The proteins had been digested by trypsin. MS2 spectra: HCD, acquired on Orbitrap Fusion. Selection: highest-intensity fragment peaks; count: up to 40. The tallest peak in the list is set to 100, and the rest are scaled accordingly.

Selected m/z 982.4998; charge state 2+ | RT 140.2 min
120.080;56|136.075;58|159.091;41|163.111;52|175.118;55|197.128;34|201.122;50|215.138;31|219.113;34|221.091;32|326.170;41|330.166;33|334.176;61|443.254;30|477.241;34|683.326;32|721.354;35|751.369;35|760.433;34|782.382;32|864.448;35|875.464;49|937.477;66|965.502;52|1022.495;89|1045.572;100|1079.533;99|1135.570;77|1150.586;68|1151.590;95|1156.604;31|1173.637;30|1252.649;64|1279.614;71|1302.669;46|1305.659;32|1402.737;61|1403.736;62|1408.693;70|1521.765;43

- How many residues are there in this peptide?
  Residue count: 17.

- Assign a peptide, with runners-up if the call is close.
  LTEVLEEANTLFNEVSR, 99%

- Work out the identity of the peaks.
  y1 = 175.118 | y6 = 751.369 | y7 = 864.448 | y8 = 965.502 | y9 = 1079.533 | y10 = 1150.586 | y11 = 1279.614 | y12 = 1408.693 | y13 = 1521.765 | b2 = 215.138 | b4 = 443.254 | b2-H2O = 197.128 | b3-H2O = 326.170 | int(TEV) = 330.166 | imm F = 120.080 | y10 iso1 = 1151.590

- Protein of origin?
  Non-structural maintenance of chromosomes element 4 homolog A (NSMCE4A, Q9NXX6), residues 110 to 126.